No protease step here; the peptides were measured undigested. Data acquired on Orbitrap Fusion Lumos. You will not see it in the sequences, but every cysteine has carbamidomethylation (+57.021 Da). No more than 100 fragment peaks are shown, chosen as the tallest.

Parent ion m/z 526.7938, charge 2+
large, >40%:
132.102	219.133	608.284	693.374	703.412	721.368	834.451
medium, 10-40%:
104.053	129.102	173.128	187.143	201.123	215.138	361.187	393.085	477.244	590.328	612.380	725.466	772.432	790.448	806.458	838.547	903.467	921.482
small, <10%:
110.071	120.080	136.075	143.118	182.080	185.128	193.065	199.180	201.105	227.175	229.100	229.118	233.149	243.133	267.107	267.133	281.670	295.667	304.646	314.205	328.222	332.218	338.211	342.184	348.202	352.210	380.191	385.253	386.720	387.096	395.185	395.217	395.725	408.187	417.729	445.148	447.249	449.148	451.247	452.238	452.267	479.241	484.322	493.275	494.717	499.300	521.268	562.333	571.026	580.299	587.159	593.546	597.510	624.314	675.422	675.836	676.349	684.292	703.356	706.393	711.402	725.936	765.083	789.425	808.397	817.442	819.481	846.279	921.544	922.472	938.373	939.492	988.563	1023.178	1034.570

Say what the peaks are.
132.10 is y1, 219.13 is y2, 332.22 is y3, 711.40 is y6, 921.54 is y8, 229.10 is b2, 342.18 is b3, 479.24 is b4, 608.28 is b5, 304.65 is b5^2, 721.37 is b6, 361.19 is b6^2, 834.45 is b7, 417.73 is b7^2, 921.48 is b8, 201.12 is y2-H2O, 314.21 is y3-H2O, 452.27 is y8-H2O^2, 703.36 is b6-H2O, 903.47 is b8-H2O, 452.24 is b8-H2O^2, 201.11 is a2, 451.25 is a4, 693.37 is a6, 806.46 is a7, 199.18 is internal LL-CO, 215.14 is internal EL-CO, 227.18 is internal LL, 243.13 is internal EL, 267.11 is internal HE, 348.20 is internal PIH, 380.19 is internal IHE, 477.24 is internal PIHE, 493.28 is internal IHEL, 590.33 is internal PIHEL, 703.41 is internal PIHELL, 104.05 is immonium M, 110.07 is immonium H

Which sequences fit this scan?
MPIHELLSL
Est. probability: 99%
Next best: nothing close

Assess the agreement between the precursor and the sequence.
The theoretical m/z is 526.7941, which gives an error of -0.5 ppm.

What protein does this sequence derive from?
Mesoderm induction early response protein 1 (MIER1, Q8N108, Homo sapiens), residues 64 to 72.

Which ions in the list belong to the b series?
b2, b3, b4, b5, b6, b7 and b8.

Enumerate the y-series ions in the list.
y1, y2, y3, y6 and y8.